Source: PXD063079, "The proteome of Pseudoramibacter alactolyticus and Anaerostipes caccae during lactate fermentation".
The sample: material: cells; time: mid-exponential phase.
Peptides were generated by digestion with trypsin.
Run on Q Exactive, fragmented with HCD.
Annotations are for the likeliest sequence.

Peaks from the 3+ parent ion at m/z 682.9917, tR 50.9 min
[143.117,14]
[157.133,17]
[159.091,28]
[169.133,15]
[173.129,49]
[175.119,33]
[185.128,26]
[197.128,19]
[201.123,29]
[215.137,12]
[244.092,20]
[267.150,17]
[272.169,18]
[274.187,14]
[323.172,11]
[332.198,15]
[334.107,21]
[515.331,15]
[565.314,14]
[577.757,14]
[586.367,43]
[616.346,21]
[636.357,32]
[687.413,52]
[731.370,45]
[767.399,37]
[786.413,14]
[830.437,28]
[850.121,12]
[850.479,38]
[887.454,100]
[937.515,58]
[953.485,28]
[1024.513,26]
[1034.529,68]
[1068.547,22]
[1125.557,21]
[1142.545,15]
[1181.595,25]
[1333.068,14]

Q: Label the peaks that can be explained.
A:
m/z 175.119: y1 +R
m/z 274.187: y2 +V
m/z 565.314: y5 +GHP
m/z 636.357: y6 +A
m/z 767.399: y7 +M
m/z 953.485: y8 +W
m/z 1024.513: y9 +A
m/z 1125.557: y10 +T
m/z 334.107: b3 +ADM(ox)
m/z 159.091: W immonium

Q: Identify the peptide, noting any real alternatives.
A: ADM(ox)VFENVTAWMAGHPVR
Match confidence: 99%

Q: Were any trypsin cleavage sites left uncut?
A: Zero missed sites.

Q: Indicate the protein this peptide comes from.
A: 4-phosphoerythronate dehydrogenase (pdxB, E6MDT0, Pseudoramibacter alactolyticus), residues 296 to 313.

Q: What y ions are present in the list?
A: y1, y2, y5, y6, y7, y8, y9 and y10.

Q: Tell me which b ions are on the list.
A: b3.